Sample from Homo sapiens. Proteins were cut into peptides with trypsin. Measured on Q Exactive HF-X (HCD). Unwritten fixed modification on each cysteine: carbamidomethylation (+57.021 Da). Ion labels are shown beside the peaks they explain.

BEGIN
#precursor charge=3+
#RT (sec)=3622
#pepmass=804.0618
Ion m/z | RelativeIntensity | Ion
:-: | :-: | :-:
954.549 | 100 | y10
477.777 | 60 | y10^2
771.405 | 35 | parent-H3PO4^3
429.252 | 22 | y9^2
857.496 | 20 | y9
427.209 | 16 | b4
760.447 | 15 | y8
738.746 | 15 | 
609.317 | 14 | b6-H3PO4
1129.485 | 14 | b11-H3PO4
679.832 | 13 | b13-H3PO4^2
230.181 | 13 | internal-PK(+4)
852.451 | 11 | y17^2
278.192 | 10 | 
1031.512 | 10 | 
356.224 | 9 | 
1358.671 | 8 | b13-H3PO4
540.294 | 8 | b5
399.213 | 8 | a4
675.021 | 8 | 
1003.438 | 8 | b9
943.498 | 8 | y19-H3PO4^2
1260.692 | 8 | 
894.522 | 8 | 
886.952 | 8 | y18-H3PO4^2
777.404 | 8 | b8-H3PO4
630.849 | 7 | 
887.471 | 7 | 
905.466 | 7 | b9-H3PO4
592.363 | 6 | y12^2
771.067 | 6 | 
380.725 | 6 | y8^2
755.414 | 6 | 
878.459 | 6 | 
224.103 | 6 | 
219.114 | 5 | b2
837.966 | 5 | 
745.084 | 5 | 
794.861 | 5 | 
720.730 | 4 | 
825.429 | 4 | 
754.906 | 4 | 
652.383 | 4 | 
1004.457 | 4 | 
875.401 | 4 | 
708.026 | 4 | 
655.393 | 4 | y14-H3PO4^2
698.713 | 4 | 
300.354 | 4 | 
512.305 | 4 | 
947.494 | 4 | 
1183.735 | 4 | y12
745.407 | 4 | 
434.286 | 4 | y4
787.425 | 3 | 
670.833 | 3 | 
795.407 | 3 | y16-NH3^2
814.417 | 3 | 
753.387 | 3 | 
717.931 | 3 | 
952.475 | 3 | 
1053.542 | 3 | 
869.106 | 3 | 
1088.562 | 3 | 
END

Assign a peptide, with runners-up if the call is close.
FAAHIS(ph)PAQGS(ph)PK(+4)PPPAASPGVR(+6)
Confidence: confident

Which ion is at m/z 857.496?
That's y9 at m/z 857.496, in other words the last 9 residues (PPAASPGVR), charge 1+.

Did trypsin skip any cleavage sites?
It has none.